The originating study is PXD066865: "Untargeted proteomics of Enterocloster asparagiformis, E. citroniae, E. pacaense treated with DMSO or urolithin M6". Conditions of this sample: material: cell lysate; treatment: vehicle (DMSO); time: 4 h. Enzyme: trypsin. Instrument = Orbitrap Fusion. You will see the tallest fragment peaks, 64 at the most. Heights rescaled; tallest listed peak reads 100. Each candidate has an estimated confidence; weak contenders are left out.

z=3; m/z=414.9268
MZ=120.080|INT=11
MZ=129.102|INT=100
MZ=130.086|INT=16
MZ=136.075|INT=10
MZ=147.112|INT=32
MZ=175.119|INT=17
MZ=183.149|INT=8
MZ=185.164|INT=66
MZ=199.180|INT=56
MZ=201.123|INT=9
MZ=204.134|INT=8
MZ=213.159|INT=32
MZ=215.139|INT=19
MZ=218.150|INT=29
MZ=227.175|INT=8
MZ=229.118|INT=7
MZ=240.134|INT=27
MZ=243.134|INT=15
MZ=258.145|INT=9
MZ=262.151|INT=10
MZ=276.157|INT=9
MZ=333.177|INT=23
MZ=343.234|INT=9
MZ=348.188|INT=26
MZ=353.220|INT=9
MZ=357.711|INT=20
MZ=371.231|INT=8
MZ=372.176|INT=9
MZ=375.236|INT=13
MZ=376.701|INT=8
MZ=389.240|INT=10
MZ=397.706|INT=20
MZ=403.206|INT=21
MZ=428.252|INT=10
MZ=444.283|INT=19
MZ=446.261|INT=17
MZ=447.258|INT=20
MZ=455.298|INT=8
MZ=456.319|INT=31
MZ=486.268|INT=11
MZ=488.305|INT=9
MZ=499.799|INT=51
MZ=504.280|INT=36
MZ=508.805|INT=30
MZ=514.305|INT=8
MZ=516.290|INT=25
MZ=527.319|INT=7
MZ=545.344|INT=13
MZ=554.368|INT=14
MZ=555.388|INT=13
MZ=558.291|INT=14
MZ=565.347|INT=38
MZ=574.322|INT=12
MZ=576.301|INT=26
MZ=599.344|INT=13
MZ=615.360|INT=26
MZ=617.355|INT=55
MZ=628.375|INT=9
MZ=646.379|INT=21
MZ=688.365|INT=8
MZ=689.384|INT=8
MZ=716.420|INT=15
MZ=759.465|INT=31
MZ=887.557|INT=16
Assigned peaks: 147.112 = y1 +K, 646.379 = y5, 759.465 = y6 +I, 887.557 = y7 +K, 444.283 = y7^2, 508.805 = y8^2 +E, 565.347 = y9^2 +I, 227.175 = b2 +LI, 129.102 = y1-H2O, 130.086 = y1-NH3, 628.375 = y5-H2O, 371.231 = y6-H2O^2, 499.799 = y8-H2O^2, 199.180 = a2, 372.176 = int IEE
Leading candidate: LIEKIEELKK [almost certain]
PTMs: none | Calculated monoisotopic mass: 1241.7595 Da | Backbone bonds with an ion: 6 of 9 | Protein's organism: [Clostridium] asparagiforme | Residues whose order the peaks leave open: E6-K9